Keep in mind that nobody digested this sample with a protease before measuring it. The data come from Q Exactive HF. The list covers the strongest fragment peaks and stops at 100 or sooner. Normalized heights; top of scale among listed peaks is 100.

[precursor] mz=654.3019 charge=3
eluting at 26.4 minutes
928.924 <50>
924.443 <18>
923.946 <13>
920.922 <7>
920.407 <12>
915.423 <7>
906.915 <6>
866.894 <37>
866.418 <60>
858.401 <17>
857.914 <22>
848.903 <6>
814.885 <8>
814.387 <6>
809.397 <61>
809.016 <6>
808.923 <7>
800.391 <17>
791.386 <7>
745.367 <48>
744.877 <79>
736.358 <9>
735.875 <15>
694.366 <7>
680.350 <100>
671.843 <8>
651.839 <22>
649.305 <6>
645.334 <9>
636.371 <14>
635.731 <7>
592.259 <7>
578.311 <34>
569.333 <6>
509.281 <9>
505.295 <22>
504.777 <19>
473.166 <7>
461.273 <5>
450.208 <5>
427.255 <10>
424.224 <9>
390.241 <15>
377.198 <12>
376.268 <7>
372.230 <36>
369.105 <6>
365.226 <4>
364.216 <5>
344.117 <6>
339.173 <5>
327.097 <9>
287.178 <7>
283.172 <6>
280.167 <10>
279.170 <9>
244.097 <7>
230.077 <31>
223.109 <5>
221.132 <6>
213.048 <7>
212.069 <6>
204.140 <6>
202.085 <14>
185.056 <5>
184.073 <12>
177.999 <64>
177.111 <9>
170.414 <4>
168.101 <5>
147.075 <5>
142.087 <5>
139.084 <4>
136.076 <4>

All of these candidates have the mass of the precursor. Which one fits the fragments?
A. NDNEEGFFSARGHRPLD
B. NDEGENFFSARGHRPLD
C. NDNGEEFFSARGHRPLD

Answer: A, NDNEEGFFSARGHRPLD. The counts of b and y ions that match are 11 for A, 6 for B and 8 for C.

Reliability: very strong
Fragment annotation:
y12++	680.350
y13++	744.877
y14++	809.397
y15++	866.418
y10++	578.311
b2	230.077
y11++	651.839
y15-NH3++	857.914
y9++	504.777
y16++ iso1	924.443
y14-H2O++	800.391
y13-H2O++	735.875
a2	202.085
y16++	923.946
y13-NH3++	736.358
b3-NH3	327.097
y12-NH3++	671.843
y16-NH3++	915.423
int(NE)	244.097
b2-NH3	213.048
y6	694.366
b4	473.166
b15-H2O++	848.903
b3	344.117
b2-H2O	212.069
y6-NH3++	339.173